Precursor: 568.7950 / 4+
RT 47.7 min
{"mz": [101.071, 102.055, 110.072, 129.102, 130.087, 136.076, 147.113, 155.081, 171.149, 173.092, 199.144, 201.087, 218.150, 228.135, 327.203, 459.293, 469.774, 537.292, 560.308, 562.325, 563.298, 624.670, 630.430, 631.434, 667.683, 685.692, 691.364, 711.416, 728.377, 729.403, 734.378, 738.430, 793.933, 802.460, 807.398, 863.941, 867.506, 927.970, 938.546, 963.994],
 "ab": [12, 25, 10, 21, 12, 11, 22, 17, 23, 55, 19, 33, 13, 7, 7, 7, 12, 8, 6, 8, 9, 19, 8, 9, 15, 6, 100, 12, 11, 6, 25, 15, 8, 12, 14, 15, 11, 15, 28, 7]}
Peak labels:
147.113,y1 +K
218.150,y2 +A
459.293,y4 +LQ
624.670,y18^3
667.683,y19^3 +E
691.364,y20^3 +A
734.378,y21^3 +E
201.087,b2 +AE
129.102,y1-18
130.087,y1-17
173.092,a2
101.071,Imm-Q
102.055,Imm-E
Matches:
1. AEAESRAEAARIEGEGSVLQAK | fairly confident, 90%
Formula: C93H158N30O36; Calculated monoisotopic mass: 2271.1455 Da; Precursor error: +2.4 ppm; Bonds covered: 7 of 21; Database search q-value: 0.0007; Protein match: Major vault protein (Mvp, Q9EQK5); Organism: Mus musculus; Precursor neutral mass: 2271.151 Da
Probably mixed in: VVAGVATALAHK, 2+, precursor 568.84. Ions: b2 199.144, b4 327.203, y7 711.416, y9 867.506, y10 938.546

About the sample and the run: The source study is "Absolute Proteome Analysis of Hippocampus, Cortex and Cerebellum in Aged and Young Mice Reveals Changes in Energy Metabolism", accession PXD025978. The sample was obtained from Mus musculus. The sample: strain: C57BL/10J; extract: SDS lysate, MED FASP LysC and trypsin digest. Digest: trypsin. The mass spectrometer used was Q Exactive HF, with HCD as the fragmentation method.